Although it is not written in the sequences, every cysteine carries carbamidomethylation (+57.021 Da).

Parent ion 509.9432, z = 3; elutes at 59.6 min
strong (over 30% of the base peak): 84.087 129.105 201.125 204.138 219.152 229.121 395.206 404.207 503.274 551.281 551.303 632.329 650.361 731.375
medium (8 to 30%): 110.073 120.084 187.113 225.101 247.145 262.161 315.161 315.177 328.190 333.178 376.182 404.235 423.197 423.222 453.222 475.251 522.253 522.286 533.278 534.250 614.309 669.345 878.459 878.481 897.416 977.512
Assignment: KPTSHVFVEVAEGK
Confidence: 0.90
Precursor mass error: -1.0 ppm
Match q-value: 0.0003
Observed mass: 1526.808 Da
Stretches of unproven order: K1-H5, F7-V8, E12-K14
Peaks accounted for: 110.07 (Imm-H), 315.16 (y3-H2O), 333.18 (y3), 404.21 (y4), 423.20 (int(PTSH)), 475.25 (int(VFVE)), 503.27 (y5), 533.28 (b5-H2O), 551.30 (b5), 614.31 (y6-H2O), 632.33 (y6), 650.36 (b6), 878.46 (y8), 878.48 (b8-H2O), 977.51 (y9)

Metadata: Recorded for this sample: organism: Helicobacter pylori. Cleaved with trypsin.